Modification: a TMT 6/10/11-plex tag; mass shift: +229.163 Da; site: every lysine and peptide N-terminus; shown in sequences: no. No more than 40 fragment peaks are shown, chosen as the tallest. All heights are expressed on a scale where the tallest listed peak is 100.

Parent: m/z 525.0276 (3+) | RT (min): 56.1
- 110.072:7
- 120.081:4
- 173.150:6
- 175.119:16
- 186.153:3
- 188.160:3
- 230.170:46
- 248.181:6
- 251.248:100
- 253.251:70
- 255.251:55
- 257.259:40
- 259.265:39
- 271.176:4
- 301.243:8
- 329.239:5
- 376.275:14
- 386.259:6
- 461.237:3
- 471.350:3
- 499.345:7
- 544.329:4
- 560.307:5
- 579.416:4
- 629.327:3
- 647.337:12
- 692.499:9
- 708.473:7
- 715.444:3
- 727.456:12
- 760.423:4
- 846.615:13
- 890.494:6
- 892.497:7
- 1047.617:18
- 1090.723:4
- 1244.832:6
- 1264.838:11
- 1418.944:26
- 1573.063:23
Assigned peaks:
- 230.170: intact tag
- 301.243: a1
- 329.239: b1
- 376.275: y1
- 386.259: b2
- 471.350: a3
- 499.345: b3
- 727.456: b5
- 846.615: y3
- 1244.832: y7
- 1573.063: precursor
First choice: VGLLDIKK - good
Mods: only the fixed ones
Matched intensity: 23%
Organism: Pisum sativum
Observed mass: 1572.061 Da

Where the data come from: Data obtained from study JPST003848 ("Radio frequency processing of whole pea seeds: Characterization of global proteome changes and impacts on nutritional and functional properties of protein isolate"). Derived from Lathyrus oleraceus subsp. oleraceus. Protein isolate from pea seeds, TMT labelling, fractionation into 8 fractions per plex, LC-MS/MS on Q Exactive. The sample: material: seed protein isolate. The digesting enzyme was trypsin. Measurements were performed with Q Exactive as the instrument.